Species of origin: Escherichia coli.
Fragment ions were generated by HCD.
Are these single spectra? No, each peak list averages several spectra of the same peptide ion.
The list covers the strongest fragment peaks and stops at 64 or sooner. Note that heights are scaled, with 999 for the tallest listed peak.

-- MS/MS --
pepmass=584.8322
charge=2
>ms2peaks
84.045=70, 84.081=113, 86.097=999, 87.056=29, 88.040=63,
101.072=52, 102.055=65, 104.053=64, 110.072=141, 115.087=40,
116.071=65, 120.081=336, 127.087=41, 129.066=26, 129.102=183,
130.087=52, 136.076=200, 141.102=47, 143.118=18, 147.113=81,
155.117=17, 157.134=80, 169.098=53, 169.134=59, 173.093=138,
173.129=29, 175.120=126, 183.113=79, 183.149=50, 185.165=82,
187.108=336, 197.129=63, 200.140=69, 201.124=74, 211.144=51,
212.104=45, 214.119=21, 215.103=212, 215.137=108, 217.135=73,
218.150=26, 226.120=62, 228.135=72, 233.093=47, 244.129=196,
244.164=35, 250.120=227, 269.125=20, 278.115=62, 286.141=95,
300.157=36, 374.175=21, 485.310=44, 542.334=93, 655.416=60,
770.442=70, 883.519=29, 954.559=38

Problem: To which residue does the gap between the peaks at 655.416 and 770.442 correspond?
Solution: The gap is 115.026, which matches aspartate (D), residue mass 115.027.

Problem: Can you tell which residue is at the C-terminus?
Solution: K, that is, lysine.

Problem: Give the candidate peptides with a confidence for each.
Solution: DVALDIGPGLAK
Probability: 99%

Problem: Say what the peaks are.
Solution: 84.08 imm(K-17) | 86.10 imm(L/I) | 88.04 a1 | 129.10 y1-18 | 130.09 y1-17 | 147.11 y1 | 187.11 a2 | 200.14 y2-18 | 201.12 y2-17 | 212.10 internal-GPG | 215.10 b2 | 218.15 y2 | 286.14 b3 | 300.16 internal-ALD | 485.31 y5 | 542.33 y6 | 655.42 y7 | 770.44 y8 | 883.52 y9 | 954.56 y10